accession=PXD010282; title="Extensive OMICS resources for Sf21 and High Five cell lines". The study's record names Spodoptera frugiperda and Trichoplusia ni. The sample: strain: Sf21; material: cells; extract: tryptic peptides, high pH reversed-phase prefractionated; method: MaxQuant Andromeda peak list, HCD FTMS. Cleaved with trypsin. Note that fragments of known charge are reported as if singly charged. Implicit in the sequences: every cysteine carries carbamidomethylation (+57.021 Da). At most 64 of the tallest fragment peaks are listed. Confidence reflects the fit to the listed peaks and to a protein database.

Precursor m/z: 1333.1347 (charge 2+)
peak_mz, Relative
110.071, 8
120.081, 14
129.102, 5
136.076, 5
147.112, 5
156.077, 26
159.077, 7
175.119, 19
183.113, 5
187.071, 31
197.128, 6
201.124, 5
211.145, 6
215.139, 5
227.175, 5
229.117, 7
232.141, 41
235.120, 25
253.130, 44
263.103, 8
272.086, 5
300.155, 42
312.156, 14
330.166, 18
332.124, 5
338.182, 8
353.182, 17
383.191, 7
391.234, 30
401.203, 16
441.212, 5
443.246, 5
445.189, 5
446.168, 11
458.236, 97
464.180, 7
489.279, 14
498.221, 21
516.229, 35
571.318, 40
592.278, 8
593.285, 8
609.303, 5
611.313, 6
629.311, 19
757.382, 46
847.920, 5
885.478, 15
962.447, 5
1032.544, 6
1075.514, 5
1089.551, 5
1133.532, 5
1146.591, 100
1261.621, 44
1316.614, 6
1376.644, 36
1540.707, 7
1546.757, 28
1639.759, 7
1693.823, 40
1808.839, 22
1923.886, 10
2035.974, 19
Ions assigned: 175.119 (y_1 +R) | 232.141 (y_2 +G) | 458.236 (y_4 +PE) | 571.318 (y_5 +L) | 757.382 (y_7 +GE) | 885.478 (y_8 +K) | 1032.544 (y_9 +F) | 1089.551 (y_10 +G) | 1146.591 (y_11 +G) | 1261.621 (y_12 +D) | 1376.644 (y_13 +D) | 1546.757 (y_15 +GI) | 1693.823 (y_16 +F) | 1808.839 (y_17 +D) | 1923.886 (y_18 +D) | 962.447 (y_18 2+) | 1075.514 (y_20 2+ +LL) | 187.071 (b_2 +DA) | 300.155 (b_3 +L) | 401.203 (b_4 +T) | 516.229 (b_5 +D) | 629.311 (b_6 +L) | 441.212 (y_4-NH3) | 383.191 (b_4-H2O) | 498.221 (b_5-H2O) | 611.313 (b_6-H2O) | 159.077 (a_2) | 197.128 (internal LT-H2O) | 201.124 (internal DL-CO) | 211.145 (internal LP) | 215.139 (internal LT) | 227.175 (internal LL) | 229.117 (internal DL) | 263.103 (internal DF) | 312.156 (internal LTD-H2O) | 330.166 (internal LTD) | 443.246 (internal LTDL) | 120.081 (imm F)
Possible sequences:
- DALTDLLDDFGIDDGGFKGELPEGR (high, 99%)
Calculated monoisotopic mass: 2664.2555 Da; Intensity explained: 74%; Cleavages seen: 20 of 24